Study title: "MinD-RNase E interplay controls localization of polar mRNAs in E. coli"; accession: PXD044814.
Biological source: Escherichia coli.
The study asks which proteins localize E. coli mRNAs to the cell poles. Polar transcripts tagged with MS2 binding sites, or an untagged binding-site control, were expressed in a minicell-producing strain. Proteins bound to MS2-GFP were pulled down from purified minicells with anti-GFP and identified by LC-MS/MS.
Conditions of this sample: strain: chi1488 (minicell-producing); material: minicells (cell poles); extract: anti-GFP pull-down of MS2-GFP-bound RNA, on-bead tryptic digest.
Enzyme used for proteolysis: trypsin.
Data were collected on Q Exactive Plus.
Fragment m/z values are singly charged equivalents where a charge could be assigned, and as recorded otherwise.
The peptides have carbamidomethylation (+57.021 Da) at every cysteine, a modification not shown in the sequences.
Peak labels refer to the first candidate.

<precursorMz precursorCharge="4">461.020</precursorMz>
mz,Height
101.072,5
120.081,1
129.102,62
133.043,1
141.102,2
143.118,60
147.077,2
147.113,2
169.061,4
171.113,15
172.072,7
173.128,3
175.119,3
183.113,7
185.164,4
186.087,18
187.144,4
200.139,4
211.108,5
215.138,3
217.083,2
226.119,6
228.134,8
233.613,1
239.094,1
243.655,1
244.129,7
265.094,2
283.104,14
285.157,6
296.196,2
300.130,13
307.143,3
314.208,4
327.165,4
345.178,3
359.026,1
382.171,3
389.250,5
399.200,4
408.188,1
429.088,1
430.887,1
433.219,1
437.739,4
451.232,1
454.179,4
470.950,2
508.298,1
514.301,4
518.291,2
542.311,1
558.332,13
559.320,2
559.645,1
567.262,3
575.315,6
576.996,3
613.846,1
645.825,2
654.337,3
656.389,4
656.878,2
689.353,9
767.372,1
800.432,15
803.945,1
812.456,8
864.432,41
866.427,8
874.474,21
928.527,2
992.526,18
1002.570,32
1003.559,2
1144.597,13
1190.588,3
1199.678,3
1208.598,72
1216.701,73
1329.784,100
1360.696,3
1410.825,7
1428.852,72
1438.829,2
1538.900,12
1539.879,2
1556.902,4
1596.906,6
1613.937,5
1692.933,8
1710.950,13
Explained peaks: y1 +R (175.119); y3 +LT (389.250); y4 +E (518.291); y5 +G (575.315); y6 +N (689.353); y8 +GK (874.474); y8(2+) (437.739); y9 +K (1002.570); y10(2+) +I (558.332); y11 +T (1216.701); y12 +I (1329.784); y13 +V (1428.852); y14 +Q (1556.902); y15 +G (1613.937); b2 +IN (228.134); b3 +G (285.157); y7-NH3 (800.432); y11-NH3 (1199.678); y12-H2O(2+) (656.389); y12-NH3(2+) (656.878); y14-H2O (1538.900); y14-NH3 (1539.879); y15-NH3 (1596.906); y16-NH3 (1710.950); b2-NH3 (211.108); a2 (200.139); NG internal (172.072); GQ internal (186.087); IT-CO internal (187.144); IT internal (215.138); VIT-H2O internal (296.196); NGQ internal (300.130); VIT internal (314.208); NGQV internal (399.200); Q immonium (101.072)
Candidates, best first:
1. INGQVITIKGKNGELTR: very high, 99%
Mods: none
Chemical formula: C79H141N25O25
Cleavages seen: 13 of 16
Protein: Large ribosomal subunit protein uL6 (rplF, P0AG57)